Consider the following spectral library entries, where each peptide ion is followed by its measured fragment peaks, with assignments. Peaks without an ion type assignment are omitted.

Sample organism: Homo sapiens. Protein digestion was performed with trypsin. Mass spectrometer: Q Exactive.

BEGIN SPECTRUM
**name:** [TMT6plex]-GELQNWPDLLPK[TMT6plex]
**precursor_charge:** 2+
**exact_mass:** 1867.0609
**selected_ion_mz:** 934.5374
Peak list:
* 159.092 : 15 <W immonium>
* 213.087 : 18 <int(PD)>
* 230.170 : 100 <intact tag>
* 259.197 : 5 <a1>
* 287.192 : 14 <b1>
* 326.171 : 16 <int(PDL)>
* 376.276 : 23 <y1>
* 388.239 : 30 <a2>
* 416.235 : 55 <b2>
* 455.319 : 3 <y2-H2O>
* 473.330 : 85 <y2>
* 501.324 : 19 <a3>
* 529.320 : 31 <b3>
* 586.410 : 8 <y3>
* 629.385 : 12 <a4>
* 657.380 : 37 <b4>
* 743.426 : 15 <a5>
* 771.422 : 38 <b5>
* 929.506 : 16 <a6>
* 957.502 : 8 <b6>
* 1152.560 : 5 <b8-NH3>
* 1169.589 : 10 <b8>
END SPECTRUM
Confidence in the match: high, 99%

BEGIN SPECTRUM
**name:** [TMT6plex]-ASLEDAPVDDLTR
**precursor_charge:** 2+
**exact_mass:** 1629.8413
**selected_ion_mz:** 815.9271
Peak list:
* 175.119 : 46 <y1>
* 230.170 : 59 <intact tag>
* 259.140 : 19 <y2-NH3>
* 273.212 : 17 <a1>
* 276.167 : 11 <y2>
* 301.208 : 28 <b1>
* 312.155 : 9 <int(PVD)>
* 388.239 : 28 <b2>
* 389.250 : 58 <y3>
* 427.181 : 35 <int(PVDD)>
* 473.329 : 10 <a3>
* 501.324 : 17 <b3>
* 504.278 : 52 <y4>
* 630.368 : 17 <b4>
* 745.393 : 100 <b5>
* 868.458 : 13 <y8-H2O>
* 886.465 : 83 <y8>
* 1001.488 : 10 <y9>
* 1127.580 : 20 <b9>
* 1130.537 : 11 <y10>
* 1242.606 : 12 <b10>
END SPECTRUM
Confidence in the match: high, 99%